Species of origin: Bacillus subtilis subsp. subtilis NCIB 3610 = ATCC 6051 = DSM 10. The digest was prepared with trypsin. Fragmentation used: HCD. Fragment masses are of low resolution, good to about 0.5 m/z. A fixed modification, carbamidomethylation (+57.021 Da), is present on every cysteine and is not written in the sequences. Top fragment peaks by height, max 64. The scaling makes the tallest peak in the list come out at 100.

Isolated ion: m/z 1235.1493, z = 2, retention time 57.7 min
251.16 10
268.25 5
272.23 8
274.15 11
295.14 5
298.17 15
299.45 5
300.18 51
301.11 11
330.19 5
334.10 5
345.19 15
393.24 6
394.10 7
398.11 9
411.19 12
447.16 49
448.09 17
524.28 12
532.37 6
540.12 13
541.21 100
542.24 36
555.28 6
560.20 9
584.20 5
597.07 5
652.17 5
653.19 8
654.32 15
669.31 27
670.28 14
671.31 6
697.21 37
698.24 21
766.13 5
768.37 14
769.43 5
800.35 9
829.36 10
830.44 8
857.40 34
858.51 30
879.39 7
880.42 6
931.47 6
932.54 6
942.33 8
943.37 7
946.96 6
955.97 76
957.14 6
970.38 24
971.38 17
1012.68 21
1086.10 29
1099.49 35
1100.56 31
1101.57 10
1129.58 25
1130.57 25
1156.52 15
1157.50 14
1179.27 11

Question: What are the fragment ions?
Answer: 541.21 -> y5; 955.97 -> y17^2+ or b16-18^2+; 300.18 -> b2; 447.16 -> b3; 697.21 -> b5; 542.24 -> y5 iso1; 1099.49 -> b8; 857.40 -> b6; 669.31 -> a5; 1129.58 -> y10; 970.38 -> b7; 698.24 -> b5 iso1; 971.38 -> b7 iso1; 448.09 -> b3 iso1; 1156.52 -> b9; 345.19 -> y3; 654.32 -> y6; 768.37 -> y7; 1157.50 -> b9 iso1; 524.28 -> y5-17; 274.15 -> y2; 829.36 -> a6; 560.20 -> b4; 272.23 -> a2; 931.47 -> y8; 532.37 -> a4; 769.43 -> y7 iso1

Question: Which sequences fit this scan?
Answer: LWFLHCLEGPSPTYNIPVAVR 99%

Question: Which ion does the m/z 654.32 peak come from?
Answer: Peak m/z 654.32 -> y6: the last 6 residues (IPVAVR), charge 1+.

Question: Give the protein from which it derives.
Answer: Dimodular nonribosomal peptide synthase (dhbF, P45745), residues 1060 to 1080.